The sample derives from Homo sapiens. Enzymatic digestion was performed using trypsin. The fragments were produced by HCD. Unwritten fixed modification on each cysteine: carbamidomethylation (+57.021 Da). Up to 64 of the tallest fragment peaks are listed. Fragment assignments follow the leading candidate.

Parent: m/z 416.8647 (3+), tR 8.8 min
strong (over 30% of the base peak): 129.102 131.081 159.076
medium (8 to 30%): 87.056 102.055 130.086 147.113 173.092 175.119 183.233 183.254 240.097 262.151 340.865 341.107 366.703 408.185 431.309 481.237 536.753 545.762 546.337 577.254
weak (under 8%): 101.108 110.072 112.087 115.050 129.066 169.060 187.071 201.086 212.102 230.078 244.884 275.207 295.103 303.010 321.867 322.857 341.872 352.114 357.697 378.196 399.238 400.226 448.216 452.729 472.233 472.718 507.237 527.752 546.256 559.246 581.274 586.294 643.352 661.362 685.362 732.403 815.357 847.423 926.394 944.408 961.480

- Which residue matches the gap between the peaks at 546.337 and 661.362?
  The peaks are 115.025 apart, matching aspartate (D) with residue mass 115.027.

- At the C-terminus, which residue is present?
  The residue is lysine (K).

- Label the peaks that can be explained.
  {"y1 +K": 147.113, "y2 +K": 275.207, "y3 +R": 431.309, "y4 +D": 546.337, "y5 +D": 661.362, "y6 +A": 732.403, "y6 2+": 366.703, "y7 +D": 847.423, "y8 2+ +G": 452.729, "y9 +G": 961.480, "y9 2+": 481.237, "y10 2+ +E": 545.762, "y11 2+ +A": 581.274, "b2 +SA": 159.076, "y1-H2O": 129.102, "y1-NH3": 130.086, "y5-H2O": 643.352, "y6-H2O 2+": 357.697, "y9-H2O 2+": 472.233, "y9-NH3 2+": 472.718, "y10-H2O 2+": 536.753, "a2": 131.081, "int GG-CO": 87.056, "int GG": 115.050, "int EG-H2O": 169.060, "int AE-CO": 173.092, "int EG": 187.071, "int AE": 201.086, "int GGD": 230.078, "immonium K": 101.108, "immonium E": 102.055, "immonium R-NH3": 112.087}

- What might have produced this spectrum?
  SAEGGDADDRKK (near certain, 99%)

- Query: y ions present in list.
  y1, y2, y3, y4, y5, y6, y7, y8, y9, y10 and y11.

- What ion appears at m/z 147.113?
  The ion observed at m/z 147.113 is y1. It represents the last residue (K), charge 1+.

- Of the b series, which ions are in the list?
  b2.